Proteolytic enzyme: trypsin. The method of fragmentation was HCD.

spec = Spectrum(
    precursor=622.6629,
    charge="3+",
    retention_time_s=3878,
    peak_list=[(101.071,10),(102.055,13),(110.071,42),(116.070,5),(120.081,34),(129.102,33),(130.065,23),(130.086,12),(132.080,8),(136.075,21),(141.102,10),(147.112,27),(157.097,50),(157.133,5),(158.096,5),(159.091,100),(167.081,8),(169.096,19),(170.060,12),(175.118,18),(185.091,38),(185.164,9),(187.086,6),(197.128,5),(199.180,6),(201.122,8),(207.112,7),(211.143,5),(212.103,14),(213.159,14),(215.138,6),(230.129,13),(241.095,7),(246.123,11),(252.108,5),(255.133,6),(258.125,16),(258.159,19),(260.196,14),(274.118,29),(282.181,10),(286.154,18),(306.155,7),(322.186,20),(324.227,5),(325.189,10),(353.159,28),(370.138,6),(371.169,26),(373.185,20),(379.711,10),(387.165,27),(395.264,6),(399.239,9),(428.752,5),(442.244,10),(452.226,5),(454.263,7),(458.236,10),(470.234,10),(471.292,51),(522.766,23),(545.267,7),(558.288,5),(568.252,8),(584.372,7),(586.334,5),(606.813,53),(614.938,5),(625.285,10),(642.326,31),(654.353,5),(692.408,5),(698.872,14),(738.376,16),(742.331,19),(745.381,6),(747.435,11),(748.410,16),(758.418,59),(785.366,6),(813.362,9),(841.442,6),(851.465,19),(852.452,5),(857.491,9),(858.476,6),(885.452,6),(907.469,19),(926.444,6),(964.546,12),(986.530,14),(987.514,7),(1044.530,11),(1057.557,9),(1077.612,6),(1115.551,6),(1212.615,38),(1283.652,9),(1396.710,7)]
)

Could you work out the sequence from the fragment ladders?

At charge 3+, a precursor m/z of 622.6629 gives a neutral mass of 1864.967 Da.

The y series goes from the C-terminus, and its starting value is water plus a proton (19.018):
y1 147.112: +128.094 = K
y2 260.196: +113.084 = L/I
y4 471.292: +211.096 = possibly N + P (order not shown)
y5 584.372: +113.080 = L/I
y6 747.435: +163.063 = Y
y7 907.469: +160.034 = C(+57.02)
y8 1044.530: +137.061 = H
y9 1115.551: +71.021 = A
y10 1212.615: +97.064 = P
y11 1283.652: +71.037 = A
Taking the last y ion from MH+ leaves 582.32 = an unassigned stretch

b series, read from the N-terminus, beginning at a proton (1.007):
b2 185.091: +184.084 = possibly P + S (order not shown)
b3 371.169: +186.078 = W
b4 470.234: +99.065 = V
b6 654.353: +184.119 = possibly A + L/I (order not shown)

Joining the ladders at b 470.234 and y 1283.652: 113.10 = L/I

So far the sequence reads <184.084>WVLAPAHC[Carbamidomethyl]YL<211.096>LK, with masses in place of the unread parts. Any L could be I.

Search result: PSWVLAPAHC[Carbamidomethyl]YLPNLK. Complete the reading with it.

Gap 184.084 -> PS (184.085)
Gap 211.096 -> PN (211.096)
Calculated mass 1864.966 Da; observed 1864.967 Da.

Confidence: confident
Assigned peaks: 110.071 -> immonium H | 129.102 -> y1-18 | 130.086 -> y1-17 | 136.075 -> immonium Y | 141.102 -> AP-28 internal | 147.112 -> y1 | 157.097 -> a2 | 159.091 -> immonium W | 167.081 -> b2-18 | 169.096 -> AP internal | 185.091 -> b2 | 185.164 -> VL-28 internal | 211.143 -> LP internal | 212.103 -> PN internal | 213.159 -> VL internal | 246.123 -> SW-28 internal | 258.159 -> WV-28 internal | 260.196 -> y2 | 274.118 -> SW internal | 282.181 -> LAP internal | 286.154 -> WV internal | 306.155 -> PAH internal | 325.189 -> LPN internal | 353.159 -> b3-18 | 371.169 -> b3 | 373.185 -> SWV internal | 399.239 -> WVL internal | 442.244 -> a4 | 452.226 -> b4-18 | 454.263 -> y4-17 | 470.234 -> b4 | 471.292 -> y4 | 522.766 -> y8(2+) | 558.288 -> y9(2+) | 584.372 -> y5 | 606.813 -> y10(2+) | 642.326 -> y11(2+) | 654.353 -> b6 | 698.872 -> y12(2+) | 742.331 -> PAHC[Carbamidomethyl]YL internal | 747.435 -> y6 | 748.410 -> y13(2+) | 841.442 -> y14(2+) | 907.469 -> y7 | 1044.530 -> y8 | 1115.551 -> y9 | 1212.615 -> y10 | 1283.652 -> y11